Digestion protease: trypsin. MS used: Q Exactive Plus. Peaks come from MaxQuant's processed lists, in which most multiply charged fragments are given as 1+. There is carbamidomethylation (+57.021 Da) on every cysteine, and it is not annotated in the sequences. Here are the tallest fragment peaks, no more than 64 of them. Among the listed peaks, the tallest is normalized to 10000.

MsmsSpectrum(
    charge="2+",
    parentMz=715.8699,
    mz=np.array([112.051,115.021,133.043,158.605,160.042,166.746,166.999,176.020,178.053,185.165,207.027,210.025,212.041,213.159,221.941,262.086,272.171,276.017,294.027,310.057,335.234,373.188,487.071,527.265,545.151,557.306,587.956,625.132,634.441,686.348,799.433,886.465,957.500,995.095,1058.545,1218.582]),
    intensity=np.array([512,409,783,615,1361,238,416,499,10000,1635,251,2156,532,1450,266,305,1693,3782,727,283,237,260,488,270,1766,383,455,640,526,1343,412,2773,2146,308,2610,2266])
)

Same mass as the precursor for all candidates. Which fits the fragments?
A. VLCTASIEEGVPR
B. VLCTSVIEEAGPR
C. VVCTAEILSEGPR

Select A (VLCTASIEEGVPR). Matched b and y ions stand at 10 for A, 6 for B and 2 for C.

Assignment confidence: secure
Matched peaks:
133.043  imm C(cam)
185.165  a_2
213.159  b_2
272.171  y_2
373.188  b_3
527.265  b_5-H2O
557.306  y_5
686.348  y_6
799.433  y_7
886.465  y_8
957.500  y_9
1058.545  y_10
1218.582  y_11